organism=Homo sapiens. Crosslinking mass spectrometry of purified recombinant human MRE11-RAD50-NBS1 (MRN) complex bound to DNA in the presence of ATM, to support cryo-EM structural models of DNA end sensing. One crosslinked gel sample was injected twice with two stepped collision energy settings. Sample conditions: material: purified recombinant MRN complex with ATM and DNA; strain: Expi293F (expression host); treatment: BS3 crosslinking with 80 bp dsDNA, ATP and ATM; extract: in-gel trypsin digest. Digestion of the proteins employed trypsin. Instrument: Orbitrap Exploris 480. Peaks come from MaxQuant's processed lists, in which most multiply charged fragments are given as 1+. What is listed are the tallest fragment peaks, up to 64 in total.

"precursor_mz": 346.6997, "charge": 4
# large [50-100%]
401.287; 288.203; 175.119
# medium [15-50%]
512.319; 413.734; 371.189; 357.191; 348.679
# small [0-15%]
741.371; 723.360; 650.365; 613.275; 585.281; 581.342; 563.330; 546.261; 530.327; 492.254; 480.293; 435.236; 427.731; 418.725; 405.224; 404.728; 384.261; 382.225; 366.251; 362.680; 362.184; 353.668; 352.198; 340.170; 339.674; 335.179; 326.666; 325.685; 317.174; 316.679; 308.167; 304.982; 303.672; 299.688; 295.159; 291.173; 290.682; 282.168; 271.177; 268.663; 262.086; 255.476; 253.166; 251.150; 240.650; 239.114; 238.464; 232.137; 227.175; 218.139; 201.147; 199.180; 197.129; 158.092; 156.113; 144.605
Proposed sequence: KTLHTC[+57.0215]LELLR
Match confidence: 99%
Runners-up: none close
Modifications: carbamidomethylation on C6
Theoretical neutral mass: 1382.7704 Da
Cleavages seen: 7 of 10
Protein: Double-strand break repair protein MRE11 (MRE11, P49959)
Residues: 70-80
Stretches of unproven order: K1-H4
Matched peaks: y2(2+) = 144.605; y1-NH3 = 158.092; y1 = 175.119; int LL-CO = 199.180; y3(2+) = 201.147; int LL = 227.175; b4-NH3(2+) = 232.137; int HT = 239.114; b4(2+) = 240.650; int LH = 251.150; int TC[+57.0215] = 262.086; y2-NH3 = 271.177; b5-H2O(2+) = 282.168; y2 = 288.203; b5(2+) = 291.173; int TLH = 352.198; b6-H2O(2+) = 362.184; b6-NH3(2+) = 362.680; b6(2+) = 371.189; y3-NH3 = 384.261; y3 = 401.287; b7-H2O(2+) = 418.725; b7(2+) = 427.731; b4 = 480.293; b8(2+) = 492.254; y4-H2O = 512.319; y4 = 530.327; b5-H2O = 563.330; b5 = 581.342; b6-H2O = 723.360; b6 = 741.371